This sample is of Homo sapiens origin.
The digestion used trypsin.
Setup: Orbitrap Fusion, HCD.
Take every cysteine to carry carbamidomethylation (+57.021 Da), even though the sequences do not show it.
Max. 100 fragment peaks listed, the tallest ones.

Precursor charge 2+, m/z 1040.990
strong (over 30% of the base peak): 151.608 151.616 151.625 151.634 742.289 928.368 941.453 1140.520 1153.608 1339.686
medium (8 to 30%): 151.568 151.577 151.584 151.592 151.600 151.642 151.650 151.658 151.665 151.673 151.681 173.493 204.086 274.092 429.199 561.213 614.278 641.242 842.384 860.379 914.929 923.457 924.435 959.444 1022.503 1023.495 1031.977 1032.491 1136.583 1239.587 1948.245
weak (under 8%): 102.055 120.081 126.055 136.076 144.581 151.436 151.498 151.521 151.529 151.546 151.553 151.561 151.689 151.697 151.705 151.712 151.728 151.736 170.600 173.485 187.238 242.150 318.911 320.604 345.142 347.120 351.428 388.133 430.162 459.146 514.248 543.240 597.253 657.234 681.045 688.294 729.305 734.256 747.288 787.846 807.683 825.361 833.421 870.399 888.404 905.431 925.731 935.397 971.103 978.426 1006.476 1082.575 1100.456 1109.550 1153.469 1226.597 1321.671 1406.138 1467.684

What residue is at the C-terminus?
Tyrosine, symbol Y.

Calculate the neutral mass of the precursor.
2079.965 Da, found by subtracting 1.00728 from the m/z and multiplying the difference by 2.

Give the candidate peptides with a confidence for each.
1. GELENADLVVLWTDGDTAY | very strong

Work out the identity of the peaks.
y(6) at 641.24, y(7) at 742.29, y(8) at 928.37, y(10) at 1140.52, y(11) at 1239.59, b(4) at 429.20, b(5) at 543.24, b(6) at 614.28, b(7) at 729.31, b(8) at 842.38, b(9) at 941.45, b(11) at 1153.61, b(12) at 1339.69, b(6)-NH3 at 597.25, b(8)-NH3 at 825.36, b(9)-NH3 at 924.44, b(10)-NH3 at 1023.50, b(11)-NH3 at 1136.58, b(12)-H2O at 1321.67, parent-H2O^2 at 1031.98, internal-GDTA at 345.14, imm(E) at 102.06, imm(Y) at 136.08

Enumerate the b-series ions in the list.
b4, b5, b6, b7, b8, b9, b11 and b12.

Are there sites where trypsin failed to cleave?
No missed cleavages.

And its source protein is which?
Dopamine beta-hydroxylase (DBH, P09172), residues 93 to 111.